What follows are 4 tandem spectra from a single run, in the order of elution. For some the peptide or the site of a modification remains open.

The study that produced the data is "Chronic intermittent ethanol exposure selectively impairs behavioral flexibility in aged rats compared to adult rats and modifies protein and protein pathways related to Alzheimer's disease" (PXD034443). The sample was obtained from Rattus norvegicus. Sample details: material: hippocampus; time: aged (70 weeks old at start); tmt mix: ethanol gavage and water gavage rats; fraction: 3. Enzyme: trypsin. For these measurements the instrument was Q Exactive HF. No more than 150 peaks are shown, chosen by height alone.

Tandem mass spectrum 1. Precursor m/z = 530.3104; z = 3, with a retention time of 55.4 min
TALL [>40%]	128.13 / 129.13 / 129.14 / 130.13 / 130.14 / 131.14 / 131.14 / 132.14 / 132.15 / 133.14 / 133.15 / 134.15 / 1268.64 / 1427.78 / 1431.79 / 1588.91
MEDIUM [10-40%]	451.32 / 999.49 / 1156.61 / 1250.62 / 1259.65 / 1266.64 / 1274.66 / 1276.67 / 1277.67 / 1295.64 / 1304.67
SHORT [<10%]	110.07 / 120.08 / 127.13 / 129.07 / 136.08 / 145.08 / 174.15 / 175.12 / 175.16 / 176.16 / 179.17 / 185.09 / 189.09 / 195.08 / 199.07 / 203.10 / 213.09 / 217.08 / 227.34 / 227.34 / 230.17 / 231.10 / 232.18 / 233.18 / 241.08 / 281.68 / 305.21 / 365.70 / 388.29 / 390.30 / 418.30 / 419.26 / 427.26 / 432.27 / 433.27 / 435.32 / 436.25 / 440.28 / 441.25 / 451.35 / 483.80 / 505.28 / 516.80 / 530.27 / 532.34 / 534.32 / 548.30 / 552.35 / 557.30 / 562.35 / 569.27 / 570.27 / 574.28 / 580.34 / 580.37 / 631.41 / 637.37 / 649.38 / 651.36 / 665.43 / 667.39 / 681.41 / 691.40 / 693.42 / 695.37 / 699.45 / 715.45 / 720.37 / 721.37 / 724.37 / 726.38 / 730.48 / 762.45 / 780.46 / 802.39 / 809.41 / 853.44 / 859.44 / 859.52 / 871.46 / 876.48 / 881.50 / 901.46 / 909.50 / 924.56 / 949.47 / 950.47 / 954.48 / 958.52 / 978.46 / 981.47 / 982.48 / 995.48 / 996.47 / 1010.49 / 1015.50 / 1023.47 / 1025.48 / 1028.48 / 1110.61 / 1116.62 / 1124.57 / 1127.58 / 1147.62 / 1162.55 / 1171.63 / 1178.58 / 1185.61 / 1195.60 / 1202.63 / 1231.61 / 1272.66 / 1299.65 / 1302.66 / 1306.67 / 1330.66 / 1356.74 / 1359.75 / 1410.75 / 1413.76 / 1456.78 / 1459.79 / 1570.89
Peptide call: unknown
Measured neutral mass: 1587.909 Da

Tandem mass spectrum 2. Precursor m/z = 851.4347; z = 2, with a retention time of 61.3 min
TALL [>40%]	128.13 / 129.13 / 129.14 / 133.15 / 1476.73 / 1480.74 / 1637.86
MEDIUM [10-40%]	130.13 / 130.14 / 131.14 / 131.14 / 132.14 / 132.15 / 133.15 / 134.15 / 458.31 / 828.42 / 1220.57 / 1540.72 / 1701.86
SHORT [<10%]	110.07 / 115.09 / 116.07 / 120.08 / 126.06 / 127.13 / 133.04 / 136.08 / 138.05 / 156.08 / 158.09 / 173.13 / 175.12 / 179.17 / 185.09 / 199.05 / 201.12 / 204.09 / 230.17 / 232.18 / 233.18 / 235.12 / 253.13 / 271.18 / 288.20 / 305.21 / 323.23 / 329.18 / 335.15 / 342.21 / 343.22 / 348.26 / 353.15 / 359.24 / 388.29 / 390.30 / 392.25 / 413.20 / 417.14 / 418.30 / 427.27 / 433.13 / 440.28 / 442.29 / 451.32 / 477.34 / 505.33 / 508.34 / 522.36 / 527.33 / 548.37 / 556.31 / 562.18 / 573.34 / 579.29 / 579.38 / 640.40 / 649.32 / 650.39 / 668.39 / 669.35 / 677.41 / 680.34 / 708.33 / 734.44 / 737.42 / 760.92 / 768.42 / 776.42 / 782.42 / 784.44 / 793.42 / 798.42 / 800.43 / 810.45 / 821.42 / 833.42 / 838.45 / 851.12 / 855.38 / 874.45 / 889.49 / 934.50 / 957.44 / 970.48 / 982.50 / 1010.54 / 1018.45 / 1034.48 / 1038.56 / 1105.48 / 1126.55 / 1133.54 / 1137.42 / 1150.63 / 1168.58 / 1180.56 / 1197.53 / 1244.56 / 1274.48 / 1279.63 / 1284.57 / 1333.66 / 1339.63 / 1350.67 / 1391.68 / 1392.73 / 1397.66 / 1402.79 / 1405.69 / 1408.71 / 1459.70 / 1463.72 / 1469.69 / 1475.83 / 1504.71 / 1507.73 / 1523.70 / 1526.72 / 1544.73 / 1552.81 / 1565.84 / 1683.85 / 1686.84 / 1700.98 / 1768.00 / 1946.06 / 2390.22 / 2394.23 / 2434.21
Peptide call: (tmtpro)-LSYC(cam)PGM(ox)DVALR, probability 90% / (tmtpro)-LSYC(cam)P(ox)GMDVALR, probability 10%
Chemical formula: C67[13C]7H121N17[15N]2O22S2
Calculated mass: 1700.8551 Da
Backbone bonds with an ion: 10 of 11
Measured neutral mass: 1700.855 Da
Cleavage: one end was not made by the enzyme
Annotation (top candidate): 127.13 reporter ion; 128.13 reporter ion; 129.13 reporter ion; 129.14 reporter ion; 130.13 reporter ion; 130.14 reporter ion; 131.14 reporter ion; 131.14 reporter ion; 132.14 reporter ion; 132.15 reporter ion; 133.04 imm. C(cam); 133.15 reporter ion; 133.15 reporter ion; 134.15 reporter ion; 136.08 imm. Y; 158.09 y1-NH3; 175.12 y1; 271.18 y2-NH3; 288.20 y2; 305.21 tag ion; 342.21 y3-NH3; 359.24 y3; 390.30 a1; 418.30 b1; 458.31 y4; 477.34 a2; 505.33 b2; 556.31 y5-NH3; 573.34 y5; 640.40 a3; 650.39 b3-H2O; 668.39 b3; 800.43 a4; 810.45 y8-CH4SO; 828.42 b4; 874.45 y8; 970.48 y9-CH4SO; 982.50 b6; 1034.48 y9; 1133.54 y10-CH4SO; 1180.56 b8-CH4SO; 1220.57 y11-CH4SO; 1244.56 b8; 1279.63 b9-CH4SO; 1284.57 y11; 1350.67 b10-CH4SO; 1701.86 prec

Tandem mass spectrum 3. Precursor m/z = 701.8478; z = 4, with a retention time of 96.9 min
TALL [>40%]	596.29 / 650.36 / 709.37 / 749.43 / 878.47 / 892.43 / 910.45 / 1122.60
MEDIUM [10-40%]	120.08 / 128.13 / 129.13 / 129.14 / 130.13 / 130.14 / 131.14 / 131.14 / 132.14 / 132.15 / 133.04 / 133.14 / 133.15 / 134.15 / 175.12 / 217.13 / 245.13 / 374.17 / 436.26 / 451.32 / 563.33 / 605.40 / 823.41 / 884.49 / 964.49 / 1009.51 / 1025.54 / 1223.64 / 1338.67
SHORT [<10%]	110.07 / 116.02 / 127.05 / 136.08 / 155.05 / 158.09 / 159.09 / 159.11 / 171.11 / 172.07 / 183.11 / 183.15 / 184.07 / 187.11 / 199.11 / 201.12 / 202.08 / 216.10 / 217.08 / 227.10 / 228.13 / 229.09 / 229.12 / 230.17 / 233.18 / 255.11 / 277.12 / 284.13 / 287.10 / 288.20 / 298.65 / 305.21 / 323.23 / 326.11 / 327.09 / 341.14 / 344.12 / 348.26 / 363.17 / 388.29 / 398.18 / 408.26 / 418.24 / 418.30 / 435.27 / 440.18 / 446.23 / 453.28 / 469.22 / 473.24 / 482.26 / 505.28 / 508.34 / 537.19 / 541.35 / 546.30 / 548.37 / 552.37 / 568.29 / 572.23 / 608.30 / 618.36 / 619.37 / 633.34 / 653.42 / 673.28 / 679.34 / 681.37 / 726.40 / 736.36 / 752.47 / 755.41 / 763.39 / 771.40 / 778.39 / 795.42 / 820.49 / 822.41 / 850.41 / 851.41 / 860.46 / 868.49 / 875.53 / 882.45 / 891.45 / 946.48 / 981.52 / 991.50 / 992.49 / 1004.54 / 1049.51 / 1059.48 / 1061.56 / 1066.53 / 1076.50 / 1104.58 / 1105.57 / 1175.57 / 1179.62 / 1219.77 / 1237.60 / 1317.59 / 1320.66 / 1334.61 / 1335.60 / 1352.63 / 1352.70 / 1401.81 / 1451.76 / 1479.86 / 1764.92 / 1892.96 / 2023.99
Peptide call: (tmtpro)-MC(cam)INSVGNGDIDTPFEVSQFLR via the M+1 peak, probability 98%
Chemical formula: C115[13C]7H192N30[15N]2O39S2
Calculated mass: 2802.3641 Da
Backbone bonds with an ion: 20 of 21
Measured neutral mass: 2803.362 Da (M+1 peak)
Annotation: 120.08 imm. F; 128.13 reporter ion; 129.13 reporter ion; 129.14 reporter ion; 130.13 reporter ion; 130.14 reporter ion; 131.14 reporter ion; 131.14 reporter ion; 132.14 reporter ion; 132.15 reporter ion; 133.04 imm. C(cam); 133.14 reporter ion; 133.15 reporter ion; 134.15 reporter ion; 158.09 y1-NH3; 159.11 internal SV-CO; 171.11 internal TP-CO; 172.07 internal GN; 175.12 y1; 184.07 internal NS-H2O; 187.11 internal SV; 199.11 internal TP; 201.12 internal DI-CO; 202.08 internal NS; 216.10 internal SQ; 217.08 internal DT; 217.13 internal PF-CO; 228.13 internal IN; 229.09 internal GNG; 229.12 internal DI; 245.13 internal PF; 277.12 internal FE; 287.10 internal NGD; 288.20 y2; 305.21 tag ion; 344.12 internal GNGD; 363.17 internal SQF; 374.17 internal PFE; 408.26 a1; 418.24 y3-NH3; 435.27 y3; 436.26 b1; 473.24 internal PFEV; 546.30 y4-NH3; 563.33 y4; 568.29 a2; 596.29 b2; 633.34 y5-NH3; 650.36 y5; 681.37 a3; 709.37 b3; 749.43 y6; 795.42 a4; 823.41 b4; 860.46 y7-H2O; 878.47 y7; 882.45 a5; 892.43 b5-H2O; 910.45 b5; 981.52 a6; 991.50 b6-H2O; 1009.51 b6; 1025.54 y8; 1049.51 b7-NH3; 1066.53 b7; 1104.58 y9-H2O; 1105.57 y9-NH3; 1122.60 y9; 1175.57 y21-H2O(2+); 1223.64 y10; 1237.60 b9; 1320.66 y11-H2O; 1334.61 b10-H2O; 1338.67 y11; 1352.63 b10; 1451.76 y12

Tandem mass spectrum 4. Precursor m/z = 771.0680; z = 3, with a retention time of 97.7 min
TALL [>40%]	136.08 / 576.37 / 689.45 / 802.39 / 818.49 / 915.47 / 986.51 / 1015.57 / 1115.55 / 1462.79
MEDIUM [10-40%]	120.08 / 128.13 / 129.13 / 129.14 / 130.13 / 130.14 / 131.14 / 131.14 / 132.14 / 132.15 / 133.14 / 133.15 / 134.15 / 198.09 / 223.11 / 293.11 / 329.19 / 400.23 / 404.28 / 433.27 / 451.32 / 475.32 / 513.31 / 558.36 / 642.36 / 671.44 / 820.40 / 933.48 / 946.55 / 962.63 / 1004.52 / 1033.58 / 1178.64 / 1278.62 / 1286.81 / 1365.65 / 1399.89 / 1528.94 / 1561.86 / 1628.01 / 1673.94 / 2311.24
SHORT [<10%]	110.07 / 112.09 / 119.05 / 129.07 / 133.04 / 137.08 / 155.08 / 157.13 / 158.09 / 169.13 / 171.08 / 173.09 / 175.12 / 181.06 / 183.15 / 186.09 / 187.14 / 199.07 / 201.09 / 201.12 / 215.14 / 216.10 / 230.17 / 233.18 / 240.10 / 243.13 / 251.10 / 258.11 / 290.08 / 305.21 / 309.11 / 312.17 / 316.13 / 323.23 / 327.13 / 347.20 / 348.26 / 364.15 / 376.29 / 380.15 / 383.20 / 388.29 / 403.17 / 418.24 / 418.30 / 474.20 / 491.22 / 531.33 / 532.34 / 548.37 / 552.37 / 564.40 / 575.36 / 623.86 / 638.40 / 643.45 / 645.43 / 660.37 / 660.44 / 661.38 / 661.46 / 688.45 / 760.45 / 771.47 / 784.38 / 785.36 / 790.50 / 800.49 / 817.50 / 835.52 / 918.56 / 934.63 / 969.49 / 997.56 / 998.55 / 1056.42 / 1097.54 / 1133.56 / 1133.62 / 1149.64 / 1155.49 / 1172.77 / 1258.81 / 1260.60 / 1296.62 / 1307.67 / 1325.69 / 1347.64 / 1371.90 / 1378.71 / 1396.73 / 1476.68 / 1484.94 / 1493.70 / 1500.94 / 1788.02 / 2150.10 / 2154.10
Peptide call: (tmtpro)-VATLEQSYEALC(cam)ELAAT(-h2o)R, probability 85% / something unlisted, probability 15%
Chemical formula: C94[13C]7H164N24[15N]2O33S
Calculated mass: 2310.1850 Da
Backbone bonds with an ion: 16 of 17
Measured neutral mass: 2310.182 Da
Annotation: 112.09 imm. R-NH3; 128.13 reporter ion; 129.13 reporter ion; 129.14 reporter ion; 130.13 reporter ion; 130.14 reporter ion; 131.14 reporter ion; 131.14 reporter ion; 132.14 reporter ion; 132.15 reporter ion; 133.04 imm. C(cam); 133.14 reporter ion; 133.15 reporter ion; 134.15 reporter ion; 136.08 imm. Y; 137.08 imm. Y isotope; 155.08 internal AT(-h2o); 158.09 y1-NH3; 173.09 internal AT; 175.12 y1; 187.14 internal TL-CO; 198.09 internal QS-H2O; 201.09 internal EA; 215.14 internal TL; 216.10 internal QS; 223.11 internal SY-CO; 240.10 internal EQ-H2O; 243.13 internal LE; 251.10 internal SY; 258.11 internal EQ; 290.08 internal C(cam)E; 293.11 internal YE; 305.21 tag ion; 312.17 y3-NH3; 329.19 y3; 364.15 internal YEA; 376.29 a1; 380.15 internal SYE; 383.20 y4-NH3; 400.23 y4; 403.17 internal LC(cam)E; 404.28 b1; 474.20 internal EALC(cam); 475.32 b2; 513.31 y5; 548.37 a3; 558.36 b3-H2O; 576.37 b3; 642.36 y6; 661.46 a4; 671.44 b4-H2O; 689.45 b4; 784.38 y7-H2O; 785.36 y7-NH3; 790.50 a5; 800.49 b5-H2O; 802.39 y7; 818.49 b5; 915.47 y8; 918.56 a6; 946.55 b6; 969.49 y9-NH3; 986.51 y9; 1015.57 b7-H2O; 1033.58 b7; 1097.54 y10-H2O; 1115.55 y10; 1178.64 b8-H2O; 1260.60 y11-H2O; 1278.62 y11; 1307.67 b9-H2O; 1325.69 b9; 1347.64 y12-H2O; 1365.65 y12; 1378.71 b10-H2O; 1396.73 b10; 1476.68 y13-NH3; 1493.70 y13